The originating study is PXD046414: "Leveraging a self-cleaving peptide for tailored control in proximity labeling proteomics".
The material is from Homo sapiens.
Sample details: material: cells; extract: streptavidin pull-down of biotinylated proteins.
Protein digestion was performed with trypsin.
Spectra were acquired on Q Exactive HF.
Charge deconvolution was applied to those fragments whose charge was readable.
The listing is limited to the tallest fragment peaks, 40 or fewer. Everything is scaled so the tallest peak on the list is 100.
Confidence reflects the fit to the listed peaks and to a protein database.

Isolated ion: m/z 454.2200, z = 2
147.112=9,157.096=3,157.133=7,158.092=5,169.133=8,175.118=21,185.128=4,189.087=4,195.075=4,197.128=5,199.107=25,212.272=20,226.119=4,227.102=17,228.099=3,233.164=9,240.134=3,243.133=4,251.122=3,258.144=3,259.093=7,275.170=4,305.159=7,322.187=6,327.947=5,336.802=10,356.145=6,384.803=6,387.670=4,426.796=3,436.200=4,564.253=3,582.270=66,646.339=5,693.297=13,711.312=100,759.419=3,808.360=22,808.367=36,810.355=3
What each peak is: y1 +R = 175.12, y2 +F = 322.19, y4 +EM = 582.27, y5 +E = 711.31, y6 +P = 808.37, b2 +VP = 197.13, y1-NH3 = 158.09, y2-NH3 = 305.16, y3-NH3 = 436.20, y4-H2O = 564.25, y5-H2O = 693.30, a2 = 169.13, internal PE-CO = 199.11, internal PE = 227.10, internal EE = 259.09, internal PEE = 356.15
Top candidate: VPEEMFR (near certain, 99%)
Chemical formula: C40H62N10O12S | Theoretical neutral mass: 906.4269 Da | Mass error: -1.6 ppm | Share of listed intensity explained: 70% | Bond coverage: 5 of 6 | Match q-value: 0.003 | Protein: PAX-interacting protein 1 (PAXIP1, Q6ZW49) | Residues: 8-14 | Taxon: Homo sapiens | Measured neutral mass: 906.425 Da